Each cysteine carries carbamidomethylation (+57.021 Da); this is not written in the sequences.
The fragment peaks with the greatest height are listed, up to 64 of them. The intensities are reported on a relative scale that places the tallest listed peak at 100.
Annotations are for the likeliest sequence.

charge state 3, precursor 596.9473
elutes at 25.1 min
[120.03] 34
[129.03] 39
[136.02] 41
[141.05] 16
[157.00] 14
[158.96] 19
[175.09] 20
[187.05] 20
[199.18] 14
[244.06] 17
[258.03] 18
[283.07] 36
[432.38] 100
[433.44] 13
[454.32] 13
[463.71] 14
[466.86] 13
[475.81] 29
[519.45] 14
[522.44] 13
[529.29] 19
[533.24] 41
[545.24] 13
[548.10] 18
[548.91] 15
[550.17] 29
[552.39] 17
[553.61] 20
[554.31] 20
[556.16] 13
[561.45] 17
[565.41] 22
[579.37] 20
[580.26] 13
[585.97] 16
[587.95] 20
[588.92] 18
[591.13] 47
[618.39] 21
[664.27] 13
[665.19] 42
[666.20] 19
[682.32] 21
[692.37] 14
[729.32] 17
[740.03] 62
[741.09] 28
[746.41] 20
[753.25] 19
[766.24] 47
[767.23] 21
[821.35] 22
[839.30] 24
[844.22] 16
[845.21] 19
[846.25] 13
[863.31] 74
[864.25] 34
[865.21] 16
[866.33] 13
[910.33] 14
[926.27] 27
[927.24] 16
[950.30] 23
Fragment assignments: 175.09: y1; 550.17: y4; 665.19: y5; 766.24: y6; 863.31: y7; 432.38: y7++; 950.30: y8; 475.81: y8++; 618.39: y11++; 682.32: y12++; 740.03: y13++; 821.35: y14++; 839.30: b7; 926.27: b8; 463.71: b8++; 157.00: y1-H2O; 283.07: a2; 591.13: precursor-H2O+++; 120.03: imm. F; 136.02: imm. Y; 666.20: y5 isotope; 767.23: y6 isotope; 864.25: y7 isotope; 927.24: b8 isotope
Potential peptides: {"FYDKGEVSPTDCSKR": "99%"}
Chemical formula: C76H117N21O27S | Calculated mass: 1787.8148 Da | Precursor mass error: +2.9 ppm | Matched intensity: 53% | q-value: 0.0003 | Protein match: Uncharacterized protein (A0A913YQI2) | Protein positions: 1344-1358 | Organism: Exaiptasia diaphana | Residues whose order the peaks leave open: G5-V7, C12-K14

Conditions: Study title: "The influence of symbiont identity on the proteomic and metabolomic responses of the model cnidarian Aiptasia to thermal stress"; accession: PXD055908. Source species: Exaiptasia diaphana. Experimental condition: material: host tissue fraction (symbionts removed). Proteins were subjected to digestion with trypsin. Spectra were recorded on Orbitrap Fusion Lumos using HCD fragmentation. Fragment masses are of low resolution, good to about 0.5 m/z.